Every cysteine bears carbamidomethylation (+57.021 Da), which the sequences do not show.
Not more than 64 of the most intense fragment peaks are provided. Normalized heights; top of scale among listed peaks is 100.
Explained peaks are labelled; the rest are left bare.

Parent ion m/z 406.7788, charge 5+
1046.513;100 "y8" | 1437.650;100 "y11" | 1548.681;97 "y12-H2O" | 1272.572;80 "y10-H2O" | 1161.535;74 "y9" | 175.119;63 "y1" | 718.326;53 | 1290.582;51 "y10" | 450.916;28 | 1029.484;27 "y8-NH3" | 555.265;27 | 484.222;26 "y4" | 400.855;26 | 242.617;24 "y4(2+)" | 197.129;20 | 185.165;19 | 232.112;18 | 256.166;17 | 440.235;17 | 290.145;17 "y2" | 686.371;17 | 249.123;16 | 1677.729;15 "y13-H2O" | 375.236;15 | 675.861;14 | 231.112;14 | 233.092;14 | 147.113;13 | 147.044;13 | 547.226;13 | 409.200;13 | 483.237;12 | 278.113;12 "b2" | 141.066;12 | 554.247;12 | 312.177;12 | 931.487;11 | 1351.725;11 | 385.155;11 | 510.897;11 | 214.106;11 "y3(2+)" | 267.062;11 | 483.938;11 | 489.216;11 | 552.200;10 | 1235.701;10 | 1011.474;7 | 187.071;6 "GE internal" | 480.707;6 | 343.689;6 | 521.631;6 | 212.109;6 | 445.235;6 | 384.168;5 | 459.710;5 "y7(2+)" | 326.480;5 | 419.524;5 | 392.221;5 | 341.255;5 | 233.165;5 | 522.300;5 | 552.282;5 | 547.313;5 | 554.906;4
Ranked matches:
- YNGEEFEDKRYDGHDR [0.99]
Elemental formula: C86H120N26O32 | Theoretical neutral mass: 2028.8562 Da | Error: +0.7 ppm | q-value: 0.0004 | Observed mass: 2028.858 Da | Residues whose order the peaks leave open: Y1-N2, G3-E5, R10-D12

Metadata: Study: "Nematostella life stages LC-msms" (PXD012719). Origin (species): Nematostella vectensis. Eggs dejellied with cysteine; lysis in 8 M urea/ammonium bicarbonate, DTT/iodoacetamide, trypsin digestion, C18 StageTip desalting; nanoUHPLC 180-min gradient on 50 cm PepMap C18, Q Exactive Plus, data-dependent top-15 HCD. The protease here was trypsin. Processing: isotope clusters collapsed and converted to charge 1; other peaks left as measured.